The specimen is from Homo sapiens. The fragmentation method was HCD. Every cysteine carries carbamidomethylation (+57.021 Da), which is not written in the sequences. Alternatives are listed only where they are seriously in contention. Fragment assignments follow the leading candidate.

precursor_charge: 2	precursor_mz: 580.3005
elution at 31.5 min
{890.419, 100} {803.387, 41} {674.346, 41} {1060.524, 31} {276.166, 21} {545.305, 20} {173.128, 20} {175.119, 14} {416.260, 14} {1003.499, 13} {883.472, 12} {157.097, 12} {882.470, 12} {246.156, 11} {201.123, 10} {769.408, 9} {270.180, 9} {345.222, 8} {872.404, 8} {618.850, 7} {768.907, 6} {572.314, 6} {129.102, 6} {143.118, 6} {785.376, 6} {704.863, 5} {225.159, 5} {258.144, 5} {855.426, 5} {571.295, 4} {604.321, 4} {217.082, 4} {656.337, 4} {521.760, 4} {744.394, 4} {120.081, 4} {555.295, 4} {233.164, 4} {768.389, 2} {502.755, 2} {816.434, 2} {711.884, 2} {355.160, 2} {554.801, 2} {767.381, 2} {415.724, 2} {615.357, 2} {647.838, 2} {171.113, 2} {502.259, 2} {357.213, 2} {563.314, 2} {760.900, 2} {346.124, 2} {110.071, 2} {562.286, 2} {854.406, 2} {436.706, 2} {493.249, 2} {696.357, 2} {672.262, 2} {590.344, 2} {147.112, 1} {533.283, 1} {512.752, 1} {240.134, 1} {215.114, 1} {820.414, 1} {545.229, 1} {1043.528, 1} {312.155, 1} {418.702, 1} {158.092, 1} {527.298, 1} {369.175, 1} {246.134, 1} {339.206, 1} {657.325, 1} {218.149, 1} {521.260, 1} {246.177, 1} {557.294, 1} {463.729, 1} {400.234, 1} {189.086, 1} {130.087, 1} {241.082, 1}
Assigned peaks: [(890.419, "y8"), (803.387, "y7"), (674.346, "y6"), (1060.524, "y10"), (545.305, "y5"), (173.128, "LS-CO internal"), (175.119, "y1"), (416.260, "y4"), (1003.499, "y9"), (157.097, "b2"), (246.156, "y2"), (201.123, "LS internal"), (270.180, "b3"), (345.222, "y3"), (872.404, "y8-H2O"), (129.102, "a2"), (143.118, "GL-CO internal"), (785.376, "y7-H2O"), (258.144, "GLS internal"), (571.295, "parent-H2O²⁺"), (217.082, "SE internal"), (656.337, "y6-H2O"), (521.760, "y10-H2O²⁺"), (171.113, "GL internal"), (502.259, "y9²⁺"), (357.213, "b4"), (346.124, "SEE internal"), (436.706, "y8-H2O²⁺"), (493.249, "y9-H2O²⁺"), (240.134, "GLS-H2O internal"), (158.092, "y1-NH3"), (527.298, "y5-H2O"), (339.206, "b4-H2O"), (657.325, "y6-NH3"), (189.086, "SE-CO internal")]
Proposed peptides:
#1 VGLSEEEAVAR [0.99]
Modified residues: none
Formula: C48H82N14O19
Matched intensity: 71%
Protein match: Thioredoxin reductase 2, mitochondrial (TXNRD2, Q9NNW7)
Position in protein: 408-418
Species: Homo sapiens
Order not shown by the fragments: none